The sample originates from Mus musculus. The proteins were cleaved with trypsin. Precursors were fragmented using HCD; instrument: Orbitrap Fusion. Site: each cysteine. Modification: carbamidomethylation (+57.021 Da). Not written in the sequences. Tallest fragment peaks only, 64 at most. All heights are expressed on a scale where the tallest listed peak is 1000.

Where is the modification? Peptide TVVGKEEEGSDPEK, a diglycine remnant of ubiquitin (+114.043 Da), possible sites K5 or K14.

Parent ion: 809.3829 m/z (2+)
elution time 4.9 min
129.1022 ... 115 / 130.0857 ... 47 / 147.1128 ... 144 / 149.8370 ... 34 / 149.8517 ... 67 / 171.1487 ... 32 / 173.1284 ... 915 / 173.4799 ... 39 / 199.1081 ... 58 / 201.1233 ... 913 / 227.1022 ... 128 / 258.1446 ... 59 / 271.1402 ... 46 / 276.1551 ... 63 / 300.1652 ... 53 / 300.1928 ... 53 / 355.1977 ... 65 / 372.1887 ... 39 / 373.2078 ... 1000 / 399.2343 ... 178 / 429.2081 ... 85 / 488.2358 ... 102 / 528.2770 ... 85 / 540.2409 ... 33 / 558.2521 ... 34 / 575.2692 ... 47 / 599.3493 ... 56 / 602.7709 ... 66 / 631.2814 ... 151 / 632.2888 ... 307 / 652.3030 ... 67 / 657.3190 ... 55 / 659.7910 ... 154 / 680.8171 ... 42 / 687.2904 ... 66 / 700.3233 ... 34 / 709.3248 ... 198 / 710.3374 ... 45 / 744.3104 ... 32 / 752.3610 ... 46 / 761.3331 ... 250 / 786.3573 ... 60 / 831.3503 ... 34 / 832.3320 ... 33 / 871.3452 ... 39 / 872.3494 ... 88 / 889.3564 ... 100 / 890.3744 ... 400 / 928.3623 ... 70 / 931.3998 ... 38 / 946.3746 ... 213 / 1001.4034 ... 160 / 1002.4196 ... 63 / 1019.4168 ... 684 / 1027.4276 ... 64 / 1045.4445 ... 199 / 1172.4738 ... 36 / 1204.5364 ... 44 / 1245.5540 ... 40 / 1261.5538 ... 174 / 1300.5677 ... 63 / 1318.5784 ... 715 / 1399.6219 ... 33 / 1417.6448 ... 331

The modification is located at K5, i.e. TVVGK(+114.04)EEEGSDPEK. The fragment evidence, y3 at 373.2078, y8 at 890.3744 and y9 at 1019.4168, agrees with K5 but not with K14.

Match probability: 99%
Identified fragments:
y3	373.2078
a2	173.1284
b2	201.1233
y11	1318.5784
y9	1019.4168
y8	890.3744
y12	1417.6448
y6	632.2888
y7	761.3331
y12++	709.3248
internal-VGK(+114.04)	399.2343
y10	1261.5538
y9-H2O	1001.4034
y11++	659.7910
y10++	631.2814
y1	147.1128
internal-PE	227.1022
y1-H2O	129.1022
y4	488.2358
internal-GK(+114.04)E	429.2081
internal-VGK(+114.04)E	528.2770
y3-H2O	355.1977
y2	276.1551
y11-H2O	1300.5677
y2-H2O	258.1446
internal-PE-CO	199.1081
b5	599.3493
b3	300.1928
internal-GK(+114.04)	300.1652
y5	575.2692
y1-NH3	130.0857
b11	1245.5540
internal-K(+114.04)E	372.1887
y12-H2O++	700.3233
internal-GK(+114.04)EE	558.2521
y12-H2O	1399.6219
y7-NH3	744.3104